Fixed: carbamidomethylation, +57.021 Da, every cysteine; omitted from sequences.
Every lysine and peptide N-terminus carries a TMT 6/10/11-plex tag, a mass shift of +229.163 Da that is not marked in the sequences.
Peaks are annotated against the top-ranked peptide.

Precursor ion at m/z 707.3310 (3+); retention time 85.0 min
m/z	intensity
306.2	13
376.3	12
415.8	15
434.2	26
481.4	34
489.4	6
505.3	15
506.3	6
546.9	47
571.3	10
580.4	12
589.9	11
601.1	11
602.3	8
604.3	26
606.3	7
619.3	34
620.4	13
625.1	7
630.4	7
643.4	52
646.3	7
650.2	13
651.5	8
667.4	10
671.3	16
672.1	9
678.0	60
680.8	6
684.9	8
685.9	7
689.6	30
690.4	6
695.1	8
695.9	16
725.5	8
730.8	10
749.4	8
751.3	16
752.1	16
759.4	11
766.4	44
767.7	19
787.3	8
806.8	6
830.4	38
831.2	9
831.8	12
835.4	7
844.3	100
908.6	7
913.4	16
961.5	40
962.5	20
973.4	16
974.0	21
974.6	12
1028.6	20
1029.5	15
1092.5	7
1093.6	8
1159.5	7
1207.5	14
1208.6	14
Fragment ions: y2 (306.2) | y3 (434.2) | b7^2 (481.4) | y4 (505.3) | y4+i (506.3) | b8^2 (546.9) | y9-18^2 (571.3) | y9^2 (580.4) | b9^2 (604.3) | y5 (619.3) | y5+i (620.4) | b4 (630.4) | y10^2 (646.3) | b10^2 (678.0) | y6-17 (749.4) | b11^2 (751.3) | b5 (759.4) | y6 (766.4) | b6 (830.4) | b13^2 (844.3) | y7 (913.4) | b7 (961.5) | b7+i (962.5) | b15^2 (973.4) | y8 (1028.6) | y8+i (1029.5) | b8 (1092.5) | y9 (1159.5) | b9 (1207.5)
Candidate: GITEEAMMDFFNAQMR
Certainty: secure
Mods: only the fixed ones | Molecular formula: C88[13C]4H143N22[15N]O28S3 | Theoretical neutral mass: 2118.9740 Da | Matched intensity: 62% | Cleavages seen: 12 of 15 | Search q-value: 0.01 | Protein's organism: Mus musculus | Measured neutral mass: 2118.971 Da | Termini: one end was not made by the enzyme | Order not shown by the fragments: G1-E4

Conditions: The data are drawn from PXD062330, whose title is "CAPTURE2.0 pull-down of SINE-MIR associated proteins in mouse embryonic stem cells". Source species: Mus musculus. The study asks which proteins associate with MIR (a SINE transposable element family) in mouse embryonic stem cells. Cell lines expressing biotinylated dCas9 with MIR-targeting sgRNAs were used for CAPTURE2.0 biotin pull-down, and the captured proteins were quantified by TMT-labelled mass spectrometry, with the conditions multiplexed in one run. Conditions of this sample: strain: embryonic stem cells; material: cells; extract: CAPTURE2.0 biotin pull-down (biotinylated dCas9 with MIR-targeting sgRNAs). The digest was prepared with trypsin. Fragmentation: CID; instrument: Orbitrap Eclipse. Fragment m/z values are accurate only to about 0.5.